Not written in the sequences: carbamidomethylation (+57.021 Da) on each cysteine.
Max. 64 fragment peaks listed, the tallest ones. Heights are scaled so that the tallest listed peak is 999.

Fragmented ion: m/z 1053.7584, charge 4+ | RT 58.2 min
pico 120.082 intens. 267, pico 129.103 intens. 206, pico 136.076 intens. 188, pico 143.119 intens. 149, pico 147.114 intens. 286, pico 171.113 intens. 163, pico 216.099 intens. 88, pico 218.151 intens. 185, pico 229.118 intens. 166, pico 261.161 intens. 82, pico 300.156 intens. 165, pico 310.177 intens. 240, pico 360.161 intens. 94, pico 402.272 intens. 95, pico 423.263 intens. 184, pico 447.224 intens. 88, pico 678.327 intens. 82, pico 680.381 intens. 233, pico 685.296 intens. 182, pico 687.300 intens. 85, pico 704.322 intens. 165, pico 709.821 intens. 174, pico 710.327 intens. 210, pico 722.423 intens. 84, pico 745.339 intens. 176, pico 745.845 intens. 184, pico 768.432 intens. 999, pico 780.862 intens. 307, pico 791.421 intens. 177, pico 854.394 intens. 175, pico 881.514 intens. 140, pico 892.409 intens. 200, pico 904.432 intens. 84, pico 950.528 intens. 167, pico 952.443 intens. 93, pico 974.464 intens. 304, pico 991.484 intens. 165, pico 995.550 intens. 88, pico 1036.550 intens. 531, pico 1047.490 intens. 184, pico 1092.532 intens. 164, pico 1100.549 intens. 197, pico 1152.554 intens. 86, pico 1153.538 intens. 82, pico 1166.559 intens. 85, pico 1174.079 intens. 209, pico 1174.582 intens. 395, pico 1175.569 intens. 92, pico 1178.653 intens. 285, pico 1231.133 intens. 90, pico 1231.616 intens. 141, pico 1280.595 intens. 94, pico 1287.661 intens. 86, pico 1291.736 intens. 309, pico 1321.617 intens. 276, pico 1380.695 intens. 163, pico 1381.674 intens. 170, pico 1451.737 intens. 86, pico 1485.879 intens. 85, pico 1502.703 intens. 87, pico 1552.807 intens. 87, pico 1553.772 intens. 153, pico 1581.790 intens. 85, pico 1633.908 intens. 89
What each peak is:
- y1, 147.114
- y2, 218.151
- y4, 402.272
- y6, 680.381
- y9, 1036.550
- y12, 1380.695
- y13, 1451.737
- y14, 1552.807
- y20++, 1100.549
- y21++, 1174.079
- b2, 171.113
- b3, 300.156
- b4, 447.224
- b6, 704.322
- b9, 974.464
- y1-H2O, 129.103
- b6-NH3, 687.300
- b24-H2O++, 1321.617
- a2, 143.119
- immonium F, 120.082
- immonium Y, 136.076
- y21++ isotope, 1174.582
Proposed peptides:
#1 AVEFQEAQAYADDNSLLFMETSAKTAMNVNEIFMAIAK, 90%
Molecular formula: C185H287N45O61S3; Theoretical neutral mass: 4210.9901 Da; Measured neutral mass: 4211.004 Da

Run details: Origin (species): Homo sapiens. Protein digestion was performed with trypsin. For these spectra the fragmentation method was HCD.